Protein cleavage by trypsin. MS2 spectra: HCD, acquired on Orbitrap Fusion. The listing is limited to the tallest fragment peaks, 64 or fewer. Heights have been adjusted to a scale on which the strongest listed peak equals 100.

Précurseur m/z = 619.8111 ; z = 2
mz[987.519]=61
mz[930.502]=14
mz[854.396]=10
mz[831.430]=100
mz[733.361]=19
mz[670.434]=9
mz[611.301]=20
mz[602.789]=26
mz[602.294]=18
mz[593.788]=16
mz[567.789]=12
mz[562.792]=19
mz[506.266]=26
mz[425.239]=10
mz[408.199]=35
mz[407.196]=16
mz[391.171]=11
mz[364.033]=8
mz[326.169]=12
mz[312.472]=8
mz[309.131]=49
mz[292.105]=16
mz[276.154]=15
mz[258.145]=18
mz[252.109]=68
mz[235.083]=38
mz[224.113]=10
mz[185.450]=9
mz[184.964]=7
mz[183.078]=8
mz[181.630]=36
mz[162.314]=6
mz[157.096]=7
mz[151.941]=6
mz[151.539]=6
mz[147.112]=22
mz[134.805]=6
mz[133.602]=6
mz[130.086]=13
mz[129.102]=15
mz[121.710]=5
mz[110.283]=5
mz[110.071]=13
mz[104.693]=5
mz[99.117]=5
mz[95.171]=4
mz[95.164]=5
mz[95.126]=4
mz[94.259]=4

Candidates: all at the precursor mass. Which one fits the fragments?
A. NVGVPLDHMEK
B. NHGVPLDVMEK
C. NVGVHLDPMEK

Final answer: B, NHGVPLDVMEK.

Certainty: 0.99
Fragment assignments: 110.071: Imm-H; 129.102: y1-H2O; 130.086: y1-NH3; 147.112: y1; 157.096: GV internal; 224.113: a2; 235.083: b2-NH3; 252.109: b2; 258.145: y2-H2O; 276.154: y2; 292.105: b3-NH3; 309.131: b3; 326.169: PLD internal; 391.171: b4-NH3; 407.196: y3; 408.199: b4; 425.239: VPLD internal; 506.266: y4; 562.792: y10++; 611.301: p-NH3++; 733.361: b7; 831.430: y7; 930.502: y8; 987.519: y9